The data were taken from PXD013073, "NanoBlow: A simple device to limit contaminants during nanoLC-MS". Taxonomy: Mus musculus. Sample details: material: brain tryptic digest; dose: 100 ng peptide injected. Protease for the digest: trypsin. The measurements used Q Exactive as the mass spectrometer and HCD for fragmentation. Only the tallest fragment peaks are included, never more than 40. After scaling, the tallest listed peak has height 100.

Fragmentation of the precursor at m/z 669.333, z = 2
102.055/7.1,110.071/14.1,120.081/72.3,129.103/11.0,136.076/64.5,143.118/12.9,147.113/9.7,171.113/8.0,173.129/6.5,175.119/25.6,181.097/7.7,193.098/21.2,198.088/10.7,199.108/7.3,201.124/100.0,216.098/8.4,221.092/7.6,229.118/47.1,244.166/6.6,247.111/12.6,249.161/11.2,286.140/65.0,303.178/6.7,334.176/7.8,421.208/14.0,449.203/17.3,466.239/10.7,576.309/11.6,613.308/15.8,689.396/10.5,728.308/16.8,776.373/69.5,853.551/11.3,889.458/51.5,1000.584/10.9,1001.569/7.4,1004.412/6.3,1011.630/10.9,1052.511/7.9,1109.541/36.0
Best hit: DLGYIYFYQR
How sure: 0.99
Modifications: none
Calculated monoisotopic mass: 1336.6452 Da
Source protein: Ubiquitin carboxyl-terminal hydrolase 5 (Usp5, P56399)
Residues: 846-855
Peak labels: 175.119 -> y1; 303.178 -> y2; 466.239 -> y3; 613.308 -> y4; 776.373 -> y5; 889.458 -> y6; 1052.511 -> y7; 1109.541 -> y8; 229.118 -> b2; 286.140 -> b3; 449.203 -> b4; 201.124 -> a2; 421.208 -> a4; 143.118 -> int. LG-CO; 171.113 -> int. LG; 193.098 -> int. GY-CO; 221.092 -> int. GY; 334.176 -> int. LGY; 120.081 -> imm F; 136.076 -> imm Y